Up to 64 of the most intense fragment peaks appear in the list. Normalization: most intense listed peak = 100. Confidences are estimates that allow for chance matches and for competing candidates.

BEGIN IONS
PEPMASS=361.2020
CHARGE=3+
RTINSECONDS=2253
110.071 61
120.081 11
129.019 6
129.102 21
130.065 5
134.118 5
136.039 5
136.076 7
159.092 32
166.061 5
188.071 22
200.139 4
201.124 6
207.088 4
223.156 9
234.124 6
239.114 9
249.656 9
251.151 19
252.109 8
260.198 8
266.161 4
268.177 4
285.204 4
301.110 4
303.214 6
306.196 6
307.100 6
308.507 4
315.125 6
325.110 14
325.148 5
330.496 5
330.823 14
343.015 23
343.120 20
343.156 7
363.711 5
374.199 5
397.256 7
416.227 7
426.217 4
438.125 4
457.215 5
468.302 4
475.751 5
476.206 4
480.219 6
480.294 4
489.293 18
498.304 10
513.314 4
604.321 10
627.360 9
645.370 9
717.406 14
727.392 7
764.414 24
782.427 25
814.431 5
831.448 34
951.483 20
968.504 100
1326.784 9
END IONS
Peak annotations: 489.293 y(3) +RKW, 604.321 y(4) +D, 717.406 y(5) +L, 831.448 y(6) +N, 416.227 y(6)^2, 968.504 y(7) +H, 251.151 b(2) +LH, 951.483 y(7)-NH3, 475.751 y(7)-H2O^2, 223.156 a(2), 252.109 internal HN, 285.204 internal RK, 480.219 internal HNLD, 513.314 internal LDRK, 110.071 H immonium, 159.092 W immonium
Ranking: {"LHNLDRKW": "secure"}
Modified residues: none; Chemical formula: C49H76N16O12; Matched intensity: 46%; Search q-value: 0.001; From protein: Serine/arginine-rich splicing factor 10 (SRSF10, O75494); Protein positions: 68-75; Species: Homo sapiens; Order not fixed by the main ion series: R6-W8

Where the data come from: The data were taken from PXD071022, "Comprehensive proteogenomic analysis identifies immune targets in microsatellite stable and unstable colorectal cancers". The sample was taken from Homo sapiens. Recorded for this sample: material: primary tumor tissue (colon); clinical group: colorectal adenocarcinoma; extract: HLA class I peptides (W6/32 immunoprecipitation). There was no protease digestion in this experiment. Analysis was carried out on Orbitrap Ascend.